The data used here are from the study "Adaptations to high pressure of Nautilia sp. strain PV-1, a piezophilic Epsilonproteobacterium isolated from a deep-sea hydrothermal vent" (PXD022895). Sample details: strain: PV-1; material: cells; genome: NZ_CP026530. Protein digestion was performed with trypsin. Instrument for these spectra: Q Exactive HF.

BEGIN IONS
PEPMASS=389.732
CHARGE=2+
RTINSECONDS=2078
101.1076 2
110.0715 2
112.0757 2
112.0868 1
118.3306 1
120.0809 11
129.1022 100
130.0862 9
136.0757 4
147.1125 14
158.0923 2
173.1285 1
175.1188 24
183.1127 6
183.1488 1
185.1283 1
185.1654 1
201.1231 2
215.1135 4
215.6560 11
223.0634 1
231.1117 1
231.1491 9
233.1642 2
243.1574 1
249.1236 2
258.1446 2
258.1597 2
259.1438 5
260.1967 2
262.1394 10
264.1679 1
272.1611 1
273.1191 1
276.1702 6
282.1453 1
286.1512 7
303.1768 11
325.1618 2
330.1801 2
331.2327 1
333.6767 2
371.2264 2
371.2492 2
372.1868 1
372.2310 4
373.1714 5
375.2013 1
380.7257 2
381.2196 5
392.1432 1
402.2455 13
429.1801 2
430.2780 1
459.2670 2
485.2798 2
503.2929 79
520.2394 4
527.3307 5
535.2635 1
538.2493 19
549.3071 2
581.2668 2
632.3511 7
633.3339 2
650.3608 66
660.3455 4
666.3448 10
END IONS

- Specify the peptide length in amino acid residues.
  The peptide is 7 residues long.

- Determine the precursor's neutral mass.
  It is 777.449 Da, since (m/z − 1.00728) × 2 gives that value.

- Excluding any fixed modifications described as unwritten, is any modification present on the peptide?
  None to report.

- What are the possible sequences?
  KFTVAGR
Confidence: 0.99
Competing matches: none close

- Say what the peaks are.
  101.1076: a1 | 112.0868: R-NH3 immonium | 120.0809: F immonium | 158.0923: y1-NH3 | 173.1285: internal TV-CO | 175.1188: y1 | 183.1127: internal TV-H2O | 201.1231: internal TV | 215.1135: y2-NH3 | 231.1117: internal FT-H2O | 249.1236: internal FT | 258.1597: b2-H2O | 259.1438: b2-NH3 | 272.1611: internal TVA | 276.1702: b2 | 286.1512: y3-NH3 | 303.1768: y3 | 380.7257: precursor-H2O²⁺ | 381.2196: precursor-NH3²⁺ | 402.2455: y4 | 485.2798: y5-H2O | 503.2929: y5 | 632.3511: y6-H2O | 633.3339: y6-NH3 | 650.3608: y6

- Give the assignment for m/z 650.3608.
  The peak at m/z 650.3608 comes from y6, that is, the last 6 residues (FTVAGR), charge 1+.

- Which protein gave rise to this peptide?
  Lysine--tRNA ligase (lysS, B9L9J2, Nautilia profundicola), residues 57 to 63.